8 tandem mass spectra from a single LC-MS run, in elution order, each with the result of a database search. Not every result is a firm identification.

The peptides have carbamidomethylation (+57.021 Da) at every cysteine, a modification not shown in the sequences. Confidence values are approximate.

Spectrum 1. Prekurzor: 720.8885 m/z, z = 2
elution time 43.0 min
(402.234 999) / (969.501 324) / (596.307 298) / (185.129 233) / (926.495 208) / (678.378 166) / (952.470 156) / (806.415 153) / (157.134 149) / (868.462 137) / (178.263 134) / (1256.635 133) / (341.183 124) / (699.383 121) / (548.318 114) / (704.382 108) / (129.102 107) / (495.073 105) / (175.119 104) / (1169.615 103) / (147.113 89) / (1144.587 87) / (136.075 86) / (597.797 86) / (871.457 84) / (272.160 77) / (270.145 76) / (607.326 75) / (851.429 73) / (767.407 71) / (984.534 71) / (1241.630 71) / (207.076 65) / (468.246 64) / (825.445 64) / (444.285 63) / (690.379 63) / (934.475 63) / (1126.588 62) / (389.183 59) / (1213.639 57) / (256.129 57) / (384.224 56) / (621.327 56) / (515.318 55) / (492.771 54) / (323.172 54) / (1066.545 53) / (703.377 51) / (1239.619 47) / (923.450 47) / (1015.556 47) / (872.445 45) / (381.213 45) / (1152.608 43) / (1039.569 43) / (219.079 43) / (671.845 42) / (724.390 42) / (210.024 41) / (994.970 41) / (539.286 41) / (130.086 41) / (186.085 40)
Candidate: LASSLTTK[Carbamyl]GASSFK
Match confidence: high
Other contenders: none
Chemical formula: C62H105N17O22; Theoretical neutral mass: 1439.7620 Da; Source protein: Cytochrome b-c1 complex subunit 2, mitochondrial (Uqcrc2, Q9DB77); Taxon: Mus musculus; Order not shown by the fragments: L1-A2, S4-L5, S12-F13
Annotation:
(402.234 999) <?> / (969.501 324) <y_9> / (596.307 298) <y_6> / (185.129 233) <b_2> / (926.495 208) <?> / (678.378 166) <?> / (952.470 156) <y_9-NH3> / (806.415 153) <?> / (157.134 149) <a_2> / (868.462 137) <y_8> / (178.263 134) <?> / (1256.635 133) <y_12> / (341.183 124) <b_4-H2O> / (699.383 121) <?> / (548.318 114) <?> / (704.382 108) <?> / (129.102 107) <y_1-H2O> / (495.073 105) <?> / (175.119 104) <?> / (1169.615 103) <y_11> / (147.113 89) <y_1> / (1144.587 87) <?> / (136.075 86) <?> / (597.797 86) <?> / (871.457 84) <?> / (272.160 77) <b_3> / (270.145 76) <?> / (607.326 75) <?> / (851.429 73) <y_8-NH3> / (767.407 71) <y_7> / (984.534 71) <?> / (1241.630 71) <?> / (207.076 65) <?> / (468.246 64) <y_4> / (825.445 64) <?> / (444.285 63) <?> / (690.379 63) <?> / (934.475 63) <?> / (1126.588 62) <?> / (389.183 59) <?> / (1213.639 57) <?> / (256.129 57) <?> / (384.224 56) <?> / (621.327 56) <?> / (515.318 55) <?> / (492.771 54) <?> / (323.172 54) <?> / (1066.545 53) <?> / (703.377 51) <?> / (1239.619 47) <y_12-NH3> / (923.450 47) <?> / (1015.556 47) <?> / (872.445 45) <?> / (381.213 45) <y_3> / (1152.608 43) <?> / (1039.569 43) <?> / (219.079 43) <?> / (671.845 42) <?> / (724.390 42) <?> / (210.024 41) <?> / (994.970 41) <?> / (539.286 41) <y_5> / (130.086 41) <y_1-NH3> / (186.085 40) <?>

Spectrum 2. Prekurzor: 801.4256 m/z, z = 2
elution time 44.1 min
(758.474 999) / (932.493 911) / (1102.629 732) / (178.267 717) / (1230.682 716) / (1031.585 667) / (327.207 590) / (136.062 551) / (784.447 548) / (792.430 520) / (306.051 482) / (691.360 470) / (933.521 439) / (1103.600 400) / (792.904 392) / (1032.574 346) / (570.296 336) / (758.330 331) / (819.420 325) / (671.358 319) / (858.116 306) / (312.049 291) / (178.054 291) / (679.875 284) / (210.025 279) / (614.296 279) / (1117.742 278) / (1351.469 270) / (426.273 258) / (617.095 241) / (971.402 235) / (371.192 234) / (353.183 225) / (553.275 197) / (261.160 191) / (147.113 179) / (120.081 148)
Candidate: ELQQAVLQMEQRK isolated at M+1
Match confidence: very high
Other contenders: none
Chemical formula: C67H117N21O22S; Theoretical neutral mass: 1599.8403 Da; Source protein: Nucleobindin-1 (Nucb1, Q02819); Taxon: Mus musculus; Order not shown by the fragments: E1-L2, M9-R12
Annotation:
(758.474 999) <?> / (932.493 911) <y_7> / (1102.629 732) <y_9> / (178.267 717) <?> / (1230.682 716) <y_10> / (1031.585 667) <y_8> / (327.207 590) <?> / (136.062 551) <?> / (784.447 548) <?> / (792.430 520) <precursor-NH3^2+> / (306.051 482) <?> / (691.360 470) <y_5> / (933.521 439) <?> / (1103.600 400) <?> / (792.904 392) <?> / (1032.574 346) <?> / (570.296 336) <b_5> / (758.330 331) <?> / (819.420 325) <y_6> / (671.358 319) <y_11-NH3^2+> / (858.116 306) <?> / (312.049 291) <?> / (178.054 291) <?> / (679.875 284) <y_11^2+> / (210.025 279) <?> / (614.296 279) <?> / (1117.742 278) <?> / (1351.469 270) <?> / (426.273 258) <?> / (617.095 241) <?> / (971.402 235) <?> / (371.192 234) <b_3> / (353.183 225) <b_3-H2O> / (553.275 197) <b_5-NH3> / (261.160 191) <?> / (147.113 179) <y_1> / (120.081 148) <?>

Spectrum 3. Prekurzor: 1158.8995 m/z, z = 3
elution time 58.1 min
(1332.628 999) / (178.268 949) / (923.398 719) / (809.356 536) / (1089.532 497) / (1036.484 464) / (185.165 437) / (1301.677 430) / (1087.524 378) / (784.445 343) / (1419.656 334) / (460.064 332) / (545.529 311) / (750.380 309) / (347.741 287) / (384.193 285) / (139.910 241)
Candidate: VIPTEEHVEGPLPSPVTN[Deamidated]GTSPAQLNGGSVCSSR
Match confidence: low
Other contenders: none
Annotation:
(1332.628 999) <y_13> / (178.268 949) <?> / (923.398 719) <y_9> / (809.356 536) <y_8> / (1089.532 497) <?> / (1036.484 464) <y_10> / (185.165 437) <a_2> / (1301.677 430) <b_12> / (1087.524 378) <y_22^2+> / (784.445 343) <?> / (1419.656 334) <y_14> / (460.064 332) <?> / (545.529 311) <?> / (750.380 309) <?> / (347.741 287) <?> / (384.193 285) <?> / (139.910 241) <?>

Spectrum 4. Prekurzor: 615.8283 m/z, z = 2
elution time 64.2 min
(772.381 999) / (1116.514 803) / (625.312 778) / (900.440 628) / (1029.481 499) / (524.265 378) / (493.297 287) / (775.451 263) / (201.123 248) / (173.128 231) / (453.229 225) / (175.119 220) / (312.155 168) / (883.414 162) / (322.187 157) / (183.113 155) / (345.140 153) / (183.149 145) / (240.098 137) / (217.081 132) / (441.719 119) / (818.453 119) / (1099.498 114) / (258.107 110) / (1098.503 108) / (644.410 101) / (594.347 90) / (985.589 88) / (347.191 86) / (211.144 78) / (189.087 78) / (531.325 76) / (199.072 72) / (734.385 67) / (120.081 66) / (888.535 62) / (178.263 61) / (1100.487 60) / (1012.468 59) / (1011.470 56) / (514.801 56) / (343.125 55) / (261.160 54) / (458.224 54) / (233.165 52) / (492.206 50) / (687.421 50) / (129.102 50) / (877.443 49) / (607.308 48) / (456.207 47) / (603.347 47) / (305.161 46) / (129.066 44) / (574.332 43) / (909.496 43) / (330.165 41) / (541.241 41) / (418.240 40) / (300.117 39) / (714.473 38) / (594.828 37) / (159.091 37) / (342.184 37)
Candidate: not identified

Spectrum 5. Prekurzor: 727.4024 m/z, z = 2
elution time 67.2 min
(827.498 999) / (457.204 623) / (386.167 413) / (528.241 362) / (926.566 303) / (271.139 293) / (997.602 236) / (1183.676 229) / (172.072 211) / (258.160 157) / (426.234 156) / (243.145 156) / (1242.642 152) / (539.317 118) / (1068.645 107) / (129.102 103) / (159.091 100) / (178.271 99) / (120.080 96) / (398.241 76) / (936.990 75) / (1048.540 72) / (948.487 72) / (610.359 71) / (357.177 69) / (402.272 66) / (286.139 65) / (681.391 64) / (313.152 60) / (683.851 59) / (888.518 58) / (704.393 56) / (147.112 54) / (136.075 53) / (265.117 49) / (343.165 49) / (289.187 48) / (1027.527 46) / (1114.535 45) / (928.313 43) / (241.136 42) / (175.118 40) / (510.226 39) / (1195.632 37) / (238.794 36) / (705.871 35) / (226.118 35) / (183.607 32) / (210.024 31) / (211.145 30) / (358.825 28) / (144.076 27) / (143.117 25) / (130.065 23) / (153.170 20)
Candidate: [Carbamyl]-GAVDAAVPTNIIAAK
Match confidence: high
Other contenders: none
Chemical formula: C63H108N18O21; Theoretical neutral mass: 1452.7936 Da; Source protein: V-type proton ATPase subunit H (Atp6v1h, Q8BVE3); Taxon: Mus musculus; Order not shown by the fragments: G1-A2, P8-I11
Annotation:
(827.498 999) <y_8> / (457.204 623) <b_5> / (386.167 413) <b_4> / (528.241 362) <b_6> / (926.566 303) <y_9> / (271.139 293) <b_3> / (997.602 236) <y_10> / (1183.676 229) <y_12> / (172.072 211) <b_2> / (258.160 157) <?> / (426.234 156) <internal PTNI> / (243.145 156) <a_3> / (1242.642 152) <?> / (539.317 118) <internal PTNII> / (1068.645 107) <y_11> / (129.102 103) <y_1-H2O> / (159.091 100) <?> / (178.271 99) <?> / (120.080 96) <?> / (398.241 76) <?> / (936.990 75) <?> / (1048.540 72) <?> / (948.487 72) <?> / (610.359 71) <internal PTNIIA> / (357.177 69) <internal AVDA> / (402.272 66) <y_4> / (286.139 65) <internal AVD> / (681.391 64) <?> / (313.152 60) <internal PTN> / (683.851 59) <?> / (888.518 58) <?> / (704.393 56) <?> / (147.112 54) <y_1> / (136.075 53) <?> / (265.117 49) <?> / (343.165 49) <?> / (289.187 48) <y_3> / (1027.527 46) <?> / (1114.535 45) <?> / (928.313 43) <?> / (241.136 42) <?> / (175.118 40) <?> / (510.226 39) <b_6-H2O> / (1195.632 37) <?> / (238.794 36) <?> / (705.871 35) <?> / (226.118 35) <?> / (183.607 32) <?> / (210.024 31) <?> / (211.145 30) <?> / (358.825 28) <?> / (144.076 27) <a_2> / (143.117 25) <?> / (130.065 23) <?> / (153.170 20) <?>

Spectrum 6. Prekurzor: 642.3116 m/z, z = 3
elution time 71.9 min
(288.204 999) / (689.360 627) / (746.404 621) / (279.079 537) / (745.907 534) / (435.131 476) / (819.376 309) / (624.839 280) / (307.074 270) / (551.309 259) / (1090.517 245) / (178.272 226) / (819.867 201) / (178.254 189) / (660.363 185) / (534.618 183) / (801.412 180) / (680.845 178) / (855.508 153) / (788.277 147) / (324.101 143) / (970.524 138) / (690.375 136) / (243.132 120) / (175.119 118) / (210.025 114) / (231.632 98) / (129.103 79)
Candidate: CYQ[Ammonia-loss]LEFGRDLEKDIR
Match confidence: moderate
Other contenders: none
Annotation:
(288.204 999) <y_2> / (689.360 627) <y_11^2+> / (746.404 621) <y_12^2+ M+1> / (279.079 537) <?> / (745.907 534) <y_12^2+> / (435.131 476) <b_3> / (819.376 309) <b_13^2+> / (624.839 280) <y_10^2+> / (307.074 270) <?> / (551.309 259) <y_9^2+> / (1090.517 245) <?> / (178.272 226) <?> / (819.867 201) <?> / (178.254 189) <?> / (660.363 185) <y_5> / (534.618 183) <y_13^3+> / (801.412 180) <y_13^2+> / (680.845 178) <y_11-NH3^2+> / (855.508 153) <?> / (788.277 147) <?> / (324.101 143) <b_2> / (970.524 138) <?> / (690.375 136) <?> / (243.132 120) <internal LE> / (175.119 118) <y_1> / (210.025 114) <?> / (231.632 98) <?> / (129.103 79) <?>

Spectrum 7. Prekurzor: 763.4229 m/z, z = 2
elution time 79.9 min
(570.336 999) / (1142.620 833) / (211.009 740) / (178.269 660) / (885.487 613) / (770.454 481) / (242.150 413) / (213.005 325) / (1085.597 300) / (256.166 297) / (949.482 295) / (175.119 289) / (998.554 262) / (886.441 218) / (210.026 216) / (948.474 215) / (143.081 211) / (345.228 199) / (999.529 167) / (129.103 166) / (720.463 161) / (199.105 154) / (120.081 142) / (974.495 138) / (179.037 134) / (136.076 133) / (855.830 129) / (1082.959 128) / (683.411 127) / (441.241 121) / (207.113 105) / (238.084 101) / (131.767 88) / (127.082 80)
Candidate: [Carbamyl]-VIQGSLDSLPQAVR
Match confidence: high
Other contenders: none
Chemical formula: C65H112N20O22; Theoretical neutral mass: 1524.8260 Da; Source protein: Phosphoenolpyruvate carboxykinase, cytosolic [GTP] (Pck1, Q9Z2V4); Taxon: Mus musculus; Order not shown by the fragments: P10-Q11, A12-V13
Annotation:
(570.336 999) <y_5> / (1142.620 833) <y_11> / (211.009 740) <?> / (178.269 660) <?> / (885.487 613) <y_8> / (770.454 481) <y_7> / (242.150 413) <internal IQ> / (213.005 325) <?> / (1085.597 300) <y_10> / (256.166 297) <b_2> / (949.482 295) <?> / (175.119 289) <y_1> / (998.554 262) <y_9> / (886.441 218) <?> / (210.026 216) <?> / (948.474 215) <?> / (143.081 211) <b_1> / (345.228 199) <y_3> / (999.529 167) <?> / (129.103 166) <?> / (720.463 161) <?> / (199.105 154) <?> / (120.081 142) <?> / (974.495 138) <?> / (179.037 134) <?> / (136.076 133) <?> / (855.830 129) <?> / (1082.959 128) <?> / (683.411 127) <y_6> / (441.241 121) <b_4> / (207.113 105) <?> / (238.084 101) <?> / (131.767 88) <?> / (127.082 80) <?>

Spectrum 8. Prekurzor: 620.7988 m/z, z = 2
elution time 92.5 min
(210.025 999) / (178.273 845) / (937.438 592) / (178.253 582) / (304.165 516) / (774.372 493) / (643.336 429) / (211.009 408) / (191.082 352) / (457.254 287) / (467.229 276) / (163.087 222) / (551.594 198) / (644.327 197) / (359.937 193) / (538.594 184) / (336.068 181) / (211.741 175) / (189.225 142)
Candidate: [Carbamyl]-FLYMWPNAR
Match confidence: high
Other contenders: none
Chemical formula: C59H81N15O13S; Theoretical neutral mass: 1239.5859 Da; Source protein: Methylcrotonoyl-CoA carboxylase beta chain, mitochondrial (Mccc2, Q3ULD5); Taxon: Mus musculus; Order not shown by the fragments: P6-R9
Annotation:
(210.025 999) <?> / (178.273 845) <?> / (937.438 592) <y_7> / (178.253 582) <?> / (304.165 516) <b_2> / (774.372 493) <y_6> / (643.336 429) <y_5> / (211.009 408) <?> / (191.082 352) <b_1> / (457.254 287) <y_4> / (467.229 276) <b_3> / (163.087 222) <a_1> / (551.594 198) <?> / (644.327 197) <?> / (359.937 193) <?> / (538.594 184) <?> / (336.068 181) <?> / (211.741 175) <?> / (189.225 142) <?>

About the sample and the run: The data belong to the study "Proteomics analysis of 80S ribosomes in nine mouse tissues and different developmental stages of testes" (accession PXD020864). Source species: Mus musculus. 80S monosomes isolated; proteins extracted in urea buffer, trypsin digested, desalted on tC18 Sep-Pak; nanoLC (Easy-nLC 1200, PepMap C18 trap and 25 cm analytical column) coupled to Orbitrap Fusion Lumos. Conditions of this sample: material: kidney; time: adult; extract: 80S ribosome (monosome) proteins. Protease: trypsin. The fragmentation method was HCD, and the measurements were made on Orbitrap Fusion Lumos.